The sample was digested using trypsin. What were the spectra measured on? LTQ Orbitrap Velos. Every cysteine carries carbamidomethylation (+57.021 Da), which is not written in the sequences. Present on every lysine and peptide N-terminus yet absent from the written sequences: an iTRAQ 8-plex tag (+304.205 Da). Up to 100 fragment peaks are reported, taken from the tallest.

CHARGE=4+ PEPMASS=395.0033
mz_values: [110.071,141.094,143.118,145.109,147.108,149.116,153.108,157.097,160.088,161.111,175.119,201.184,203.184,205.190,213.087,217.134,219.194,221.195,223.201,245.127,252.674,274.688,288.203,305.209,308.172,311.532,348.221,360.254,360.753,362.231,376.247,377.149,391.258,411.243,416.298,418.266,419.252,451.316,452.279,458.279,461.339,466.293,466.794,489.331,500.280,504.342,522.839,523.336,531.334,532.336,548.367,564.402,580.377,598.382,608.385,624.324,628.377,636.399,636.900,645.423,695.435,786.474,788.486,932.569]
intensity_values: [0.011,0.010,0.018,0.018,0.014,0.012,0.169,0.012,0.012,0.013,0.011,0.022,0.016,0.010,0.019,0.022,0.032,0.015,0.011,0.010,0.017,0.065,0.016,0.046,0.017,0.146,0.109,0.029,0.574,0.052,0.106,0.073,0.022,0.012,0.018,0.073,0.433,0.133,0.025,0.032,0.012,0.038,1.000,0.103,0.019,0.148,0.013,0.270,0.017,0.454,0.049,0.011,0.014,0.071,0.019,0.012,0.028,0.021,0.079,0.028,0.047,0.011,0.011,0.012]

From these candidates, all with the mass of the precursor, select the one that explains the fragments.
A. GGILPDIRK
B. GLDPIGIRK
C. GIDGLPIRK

Final answer: A, GGILPDIRK. Matching the b and y ions to the spectrum gives 12 for A, 4 for B and 4 for C.

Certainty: high, 99%
Labelled peaks: y5++ 466.794, y3++ 360.753, b3 532.336, b2 419.252, y6++ 523.336, a3 504.342, y5+++ 311.532, y1 451.316, y4++ 418.266, b1 362.231, intact tag 305.209, y5-NH3++ 458.279, b4 645.423, a2 391.258, int PD 213.087, y8++ 608.385, y5 932.569